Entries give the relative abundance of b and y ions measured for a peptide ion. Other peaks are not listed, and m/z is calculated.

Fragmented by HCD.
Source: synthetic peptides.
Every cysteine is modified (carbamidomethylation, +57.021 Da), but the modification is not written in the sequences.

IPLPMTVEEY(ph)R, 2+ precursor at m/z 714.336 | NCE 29
1314.580|3% y10
1217.527|30% y9
1104.443|100% y8
1007.390|8% y7
876.350|12% y6
775.302|8% y5
676.234|6% y4
657.794|30% y10^2
609.267|14% y9^2
552.725|71% y8^2
552.321|2% b5
418.149|8% y2
324.228|17% b3
211.144|45% b2
175.119|8% y1

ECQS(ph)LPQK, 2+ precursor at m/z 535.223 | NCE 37
652.307|8% y5
485.308|6% y4
372.224|100% y3
290.081|8% b2
275.171|11% y2
147.113|41% y1

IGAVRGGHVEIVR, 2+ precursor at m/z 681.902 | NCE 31
1188.685|38% b12
1089.616|13% b11
976.532|42% b10
866.484|52% y8
847.490|11% b9
752.441|9% y6
748.421|8% b8
594.846|18% b12^2
545.312|53% b11^2
516.314|7% y4
511.796|8% y9^2
497.319|19% b5
488.770|87% b10^2
424.248|12% b9^2
387.271|39% y3
374.714|12% b8^2
341.218|8% b4
274.187|11% y2
242.150|15% b3
175.119|100% y1
171.113|12% b2

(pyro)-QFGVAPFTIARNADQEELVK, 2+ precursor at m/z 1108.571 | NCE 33
1970.961|16% b18
1857.877|18% b17
1730.907|31% y15
1728.834|10% b16
1486.786|15% y13
1471.733|72% b14
1356.706|17% b13
1285.669|12% b12
1272.654|11% y11
901.476|18% y16^2
865.957|32% y15^2
860.436|12% y7
745.409|36% y6
730.356|14% b7
617.350|10% y5
488.308|18% y4
486.235|54% b5
415.198|100% b4
359.265|21% y3
246.181|53% y2
147.113|50% y1

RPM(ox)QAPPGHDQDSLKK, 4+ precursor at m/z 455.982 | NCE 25
718.409|1% y6
646.833|4% y12^2
611.315|100% y11^2
600.292|11% b5
562.788|27% y10^2
529.255|28% b4
523.256|2% y14^3
514.262|2% y9^2
485.751|2% y8^2
475.324|2% y4
407.879|11% y11^3
401.197|6% b3
349.176|1% b6^2
300.650|10% b5^2
275.208|1% y2
265.131|15% b4^2
254.161|15% b2
201.102|1% b3^2
147.113|2% y1

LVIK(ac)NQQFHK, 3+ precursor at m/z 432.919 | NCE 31
971.506|53% y7
801.400|100% y6
687.357|20% y5
592.333|13% y9^2
559.299|15% y4
542.799|52% y8^2
486.257|70% y7^2
431.240|30% y3
401.204|3% y6^2
326.244|2% b3
284.172|31% y2
213.160|45% b2
147.113|35% y1

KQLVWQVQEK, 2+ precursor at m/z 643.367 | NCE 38
1157.631|13% y9
1139.621|5% b9
1029.573|56% y8
1010.578|3% b8
916.489|46% y7
882.520|15% b7
817.420|100% y6
783.451|18% b6
655.393|18% b5
631.341|41% y5
570.314|5% b9^2
503.282|95% y4
469.313|28% b4
404.214|56% y3
370.245|33% b3
328.200|8% b5^2
276.155|36% y2
257.161|38% b2
147.113|38% y1

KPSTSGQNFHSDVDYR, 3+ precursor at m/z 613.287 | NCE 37
1424.619|2% y12
1337.587|2% y11
1152.507|6% y9
1038.464|6% y8
947.458|3% b9
891.396|17% y7
855.379|4% y15^2
806.853|4% y14^2
800.390|5% b8
763.337|3% y13^2
754.337|25% y6
712.813|4% y12^2
686.347|2% b7
669.297|3% y11^2
667.305|6% y5
643.792|1% b12^2
576.757|1% y9^2
552.278|10% y4
453.209|3% y3
446.201|3% y7^2
338.182|100% y2
226.155|7% b2
175.119|10% y1
157.097|5% b3^2

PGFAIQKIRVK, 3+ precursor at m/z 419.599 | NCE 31
955.641|4% y8
884.604|6% y7
771.520|23% y6
643.461|38% y5
614.330|3% b6
580.369|100% y10^2
555.843|1% b10^2
551.858|19% y9^2
515.366|44% y4
506.309|5% b9^2
486.271|13% b5
478.324|18% y8^2
442.806|9% y7^2
402.282|13% y3
386.264|5% y6^2
373.187|45% b4
322.234|5% y5^2
302.150|15% b3
258.187|2% y4^2
246.181|2% y2
155.081|15% b2
147.113|5% y1

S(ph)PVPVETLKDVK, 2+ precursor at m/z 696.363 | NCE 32
1146.544|2% b10
1127.667|2% y10
1028.599|100% y9
931.546|4% y8
832.477|9% y7
703.435|5% y6
612.864|2% y11^2
602.387|2% y5
564.337|3% y10^2
514.803|28% y9^2
489.303|4% y4
364.127|41% b3
361.208|3% y3
265.058|5% b2
246.181|15% y2
147.113|4% y1

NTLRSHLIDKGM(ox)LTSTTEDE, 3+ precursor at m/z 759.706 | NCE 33
1235.686|5% b11
1178.664|11% b10
1065.528|5% b19^2
1050.569|68% b9
943.494|5% b17^2
935.542|64% b8
892.970|6% b16^2
842.446|11% b15^2
822.458|56% b7
798.930|11% b14^2
748.406|13% b13^2
709.374|71% b6
691.864|19% b12^2
618.346|20% b11^2
589.836|6% b10^2
572.315|16% b5
525.788|21% b9^2
493.178|5% y4
485.283|15% b4
468.275|11% b8^2
411.733|30% b7^2
392.130|7% y3
355.191|35% b6^2
263.087|100% y2
216.098|10% b2
148.060|86% y1